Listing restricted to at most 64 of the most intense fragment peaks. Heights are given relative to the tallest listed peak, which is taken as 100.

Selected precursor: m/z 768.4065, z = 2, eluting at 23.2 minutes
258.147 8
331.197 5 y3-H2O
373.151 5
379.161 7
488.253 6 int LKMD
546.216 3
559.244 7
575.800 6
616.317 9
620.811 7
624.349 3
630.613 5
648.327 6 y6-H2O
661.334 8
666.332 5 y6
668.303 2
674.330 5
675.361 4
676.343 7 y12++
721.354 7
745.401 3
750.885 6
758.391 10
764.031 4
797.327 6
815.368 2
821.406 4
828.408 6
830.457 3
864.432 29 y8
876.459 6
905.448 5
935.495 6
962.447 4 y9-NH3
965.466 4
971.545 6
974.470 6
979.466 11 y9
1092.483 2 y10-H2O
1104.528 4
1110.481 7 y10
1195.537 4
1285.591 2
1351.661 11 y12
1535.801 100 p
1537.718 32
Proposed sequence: ALLKMDPTTSETTK, probability 90%
PTMs: none
Chemical formula: C65H114N16O24S
Calculated mass: 1534.7913 Da
Explained intensity: 49%
Cleavages seen: 5 of 13
Source protein: F-ATPase gamma subunit (CHLRE_15g635850v5, A0A2K3CWG2)
Species: Chlamydomonas reinhardtii
Neutral mass: 1534.798 Da

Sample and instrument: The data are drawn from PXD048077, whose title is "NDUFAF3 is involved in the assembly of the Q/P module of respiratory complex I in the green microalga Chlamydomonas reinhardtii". Organism(s): Chlamydomonas reinhardtii. Conditions of this sample: material: purified mitochondria; extract: immunoprecipitation eluate. Enzymatic digestion was performed using trypsin. The instrument used was Q Exactive.